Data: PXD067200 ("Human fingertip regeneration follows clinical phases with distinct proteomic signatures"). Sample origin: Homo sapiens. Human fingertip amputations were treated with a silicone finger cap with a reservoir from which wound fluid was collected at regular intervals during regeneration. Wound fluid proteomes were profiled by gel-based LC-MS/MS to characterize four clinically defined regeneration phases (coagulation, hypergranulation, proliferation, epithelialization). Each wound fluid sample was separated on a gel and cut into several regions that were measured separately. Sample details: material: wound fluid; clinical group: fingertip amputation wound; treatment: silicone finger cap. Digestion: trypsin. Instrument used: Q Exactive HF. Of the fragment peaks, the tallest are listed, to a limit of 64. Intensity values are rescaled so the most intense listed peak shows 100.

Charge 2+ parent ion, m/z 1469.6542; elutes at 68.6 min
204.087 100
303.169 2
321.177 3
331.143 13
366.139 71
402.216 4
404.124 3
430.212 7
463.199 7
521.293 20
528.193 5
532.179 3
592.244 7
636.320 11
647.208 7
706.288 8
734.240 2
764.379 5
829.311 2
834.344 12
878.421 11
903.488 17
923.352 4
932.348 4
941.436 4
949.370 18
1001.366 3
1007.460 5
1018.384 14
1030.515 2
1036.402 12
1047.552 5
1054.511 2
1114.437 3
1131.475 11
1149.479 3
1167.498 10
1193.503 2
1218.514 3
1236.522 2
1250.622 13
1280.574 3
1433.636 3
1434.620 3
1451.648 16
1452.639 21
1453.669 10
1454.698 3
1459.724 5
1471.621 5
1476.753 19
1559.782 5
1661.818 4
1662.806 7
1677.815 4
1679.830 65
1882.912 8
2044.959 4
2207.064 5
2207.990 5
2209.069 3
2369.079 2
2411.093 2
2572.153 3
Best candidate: not identified